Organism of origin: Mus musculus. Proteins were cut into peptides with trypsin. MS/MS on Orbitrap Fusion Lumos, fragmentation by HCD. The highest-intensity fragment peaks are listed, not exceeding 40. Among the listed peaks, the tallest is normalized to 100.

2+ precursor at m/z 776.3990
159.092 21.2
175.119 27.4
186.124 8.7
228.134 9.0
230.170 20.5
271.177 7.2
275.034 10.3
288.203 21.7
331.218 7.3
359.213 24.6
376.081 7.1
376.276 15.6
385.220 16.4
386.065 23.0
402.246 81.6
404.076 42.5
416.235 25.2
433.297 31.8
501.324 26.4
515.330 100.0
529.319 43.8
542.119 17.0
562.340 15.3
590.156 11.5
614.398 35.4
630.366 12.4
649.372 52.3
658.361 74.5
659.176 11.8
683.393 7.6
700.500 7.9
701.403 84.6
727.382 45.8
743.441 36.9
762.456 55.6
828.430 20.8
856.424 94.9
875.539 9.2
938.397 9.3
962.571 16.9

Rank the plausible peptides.
[TMT6plex]-EGIEC[Trioxidation]EVINLR
Probability: 90%
Competing matches: -

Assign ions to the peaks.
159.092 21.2 [unassigned]
175.119 27.4 [y1]
186.124 8.7 [unassigned]
228.134 9.0 [internal IN]
230.170 20.5 [intact tag]
271.177 7.2 [y2-NH3]
275.034 10.3 [unassigned]
288.203 21.7 [y2]
331.218 7.3 [a1]
359.213 24.6 [b1]
376.081 7.1 [unassigned]
376.276 15.6 [unassigned]
385.220 16.4 [y3-NH3]
386.065 23.0 [unassigned]
402.246 81.6 [y3]
404.076 42.5 [unassigned]
416.235 25.2 [b2]
433.297 31.8 [unassigned]
501.324 26.4 [a3]
515.330 100.0 [y4]
529.319 43.8 [b3]
542.119 17.0 [unassigned]
562.340 15.3 [unassigned]
590.156 11.5 [unassigned]
614.398 35.4 [y5]
630.366 12.4 [a4]
649.372 52.3 [unassigned]
658.361 74.5 [b4]
659.176 11.8 [unassigned]
683.393 7.6 [unassigned]
700.500 7.9 [unassigned]
701.403 84.6 [unassigned]
727.382 45.8 [unassigned]
743.441 36.9 [y6]
762.456 55.6 [unassigned]
828.430 20.8 [unassigned]
856.424 94.9 [unassigned]
875.539 9.2 [unassigned]
938.397 9.3 [b6]
962.571 16.9 [unassigned]

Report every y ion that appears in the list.
y1, y2, y3, y4, y5 and y6.

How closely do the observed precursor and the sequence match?
The calculated m/z comes out at 776.3979, for an error of +1.4 ppm.